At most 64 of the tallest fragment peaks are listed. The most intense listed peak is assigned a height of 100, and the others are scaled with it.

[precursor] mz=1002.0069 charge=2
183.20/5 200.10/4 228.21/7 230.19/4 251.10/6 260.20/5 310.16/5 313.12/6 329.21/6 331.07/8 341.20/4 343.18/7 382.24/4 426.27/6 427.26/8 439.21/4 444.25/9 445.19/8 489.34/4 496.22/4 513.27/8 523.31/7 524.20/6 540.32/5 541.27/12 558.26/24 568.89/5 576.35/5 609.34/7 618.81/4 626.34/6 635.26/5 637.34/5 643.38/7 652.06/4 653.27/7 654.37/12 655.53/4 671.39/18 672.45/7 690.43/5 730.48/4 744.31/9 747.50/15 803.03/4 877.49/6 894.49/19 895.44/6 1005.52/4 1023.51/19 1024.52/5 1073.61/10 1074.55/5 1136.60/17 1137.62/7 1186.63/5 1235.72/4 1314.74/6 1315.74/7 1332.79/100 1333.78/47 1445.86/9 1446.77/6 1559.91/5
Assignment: INDTNLPVIEFGNSNDIK (confidence 99%)
Modified residues: none
Calculated monoisotopic mass: 2002.0007 Da
Precursor error: -0.7 ppm
Protein match: Peptidase S1 and S6 chymotrypsin/Hap (Ccel_1890, B8I395)
Protein's organism: Ruminiclostridium cellulolyticum
Observed mass: 2001.999 Da
Order taken from the database: I1-N2, N15-D16, I17-K18
Explained peaks: y12 = 1332.79; y12 isotope = 1333.78; b5 = 558.26; y8 = 894.49; y9 = 1023.51; b6 = 671.39; y10 = 1136.60; y7 = 747.50; b5-NH3 = 541.27; b6-NH3 = 654.37; b4 = 444.25; y13 = 1445.86; b4-NH3 = 427.26; y12-NH3 = 1315.74; b2 = 228.21; b3 = 343.18; a6 = 643.38; y10 isotope = 1137.62; y13 isotope = 1446.77; y8 isotope = 895.44; y12-H2O = 1314.74; b4-H2O = 426.27; y8-NH3 = 877.49; y6 = 690.43; y5 = 576.35; y9 isotope = 1024.52; y14 = 1559.91; b5-H2O = 540.32; y10++ = 568.89; y2 = 260.20; y7-NH3 = 730.48; y11 = 1235.72; y9-H2O = 1005.52; a2 = 200.10; y4 = 489.34; b6-NH3 isotope = 655.53

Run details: The peptides come from proteins digested with trypsin. The instrument in this experiment was LTQ Orbitrap Elite; ions were fragmented by HCD. Fragment tolerance: 0.5 m/z.